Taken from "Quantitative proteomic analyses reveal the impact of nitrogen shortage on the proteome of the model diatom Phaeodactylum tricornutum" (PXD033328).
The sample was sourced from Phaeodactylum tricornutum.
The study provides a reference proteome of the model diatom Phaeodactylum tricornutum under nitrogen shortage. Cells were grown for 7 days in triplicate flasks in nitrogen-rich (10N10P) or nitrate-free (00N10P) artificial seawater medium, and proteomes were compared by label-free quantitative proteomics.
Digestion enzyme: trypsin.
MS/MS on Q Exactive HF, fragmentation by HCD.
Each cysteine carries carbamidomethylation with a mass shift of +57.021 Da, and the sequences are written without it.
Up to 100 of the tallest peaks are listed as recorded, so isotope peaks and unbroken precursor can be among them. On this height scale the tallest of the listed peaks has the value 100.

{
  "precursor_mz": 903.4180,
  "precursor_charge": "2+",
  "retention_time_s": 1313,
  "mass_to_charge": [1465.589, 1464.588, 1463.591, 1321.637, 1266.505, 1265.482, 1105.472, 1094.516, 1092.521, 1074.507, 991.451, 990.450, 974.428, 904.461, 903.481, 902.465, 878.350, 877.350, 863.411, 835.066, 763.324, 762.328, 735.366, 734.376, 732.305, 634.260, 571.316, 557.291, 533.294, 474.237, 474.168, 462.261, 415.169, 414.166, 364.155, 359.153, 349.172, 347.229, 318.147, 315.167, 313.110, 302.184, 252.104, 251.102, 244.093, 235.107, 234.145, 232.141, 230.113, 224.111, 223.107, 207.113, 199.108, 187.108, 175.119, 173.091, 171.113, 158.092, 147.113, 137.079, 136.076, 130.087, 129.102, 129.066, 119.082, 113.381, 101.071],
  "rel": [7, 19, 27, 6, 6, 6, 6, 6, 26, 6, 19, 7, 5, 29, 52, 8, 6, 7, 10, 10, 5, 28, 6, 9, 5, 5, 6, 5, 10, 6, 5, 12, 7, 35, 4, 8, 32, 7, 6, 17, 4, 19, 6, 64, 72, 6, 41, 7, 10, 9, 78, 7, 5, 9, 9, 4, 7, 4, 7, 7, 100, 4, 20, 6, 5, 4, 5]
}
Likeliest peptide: SYYATQTQESNAIDSK - very likely
Precursor error: +5.5 ppm; Intensity explained: 52%; Backbone bonds with an ion: 11 of 15; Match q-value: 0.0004; Observed mass: 1804.821 Da; Order taken from the database: S1-Y2, T5-Q6, T7-Q8, S10-N11
Assignments: 101.071 -> imm. Q | 129.102 -> y1-H2O | 130.087 -> y1-NH3 | 136.076 -> imm. Y | 137.079 -> imm. Y 13C | 147.113 -> y1 | 173.091 -> int AT | 207.113 -> int YA-CO | 223.107 -> a2 | 224.111 -> a2 13C | 230.113 -> int TQ | 234.145 -> y2 | 235.107 -> int YA | 251.102 -> b2 | 252.104 -> b2 13C | 349.172 -> y3 | 414.166 -> b3 | 415.169 -> b3 13C | 462.261 -> y4 | 533.294 -> y5 | 734.376 -> y7 | 863.411 -> y8 | 1074.507 -> y10-H2O | 1092.521 -> y10 | 1321.637 -> y12
Likely co-fragmented peptide: AGDVPTCDLDCQNQGR [z=2] - 129.066 -> b2 | 175.119 -> y1 | 232.141 -> y2 | 244.093 -> b3 | 762.328 -> y6 | 990.450 -> y8 | 1105.472 -> y9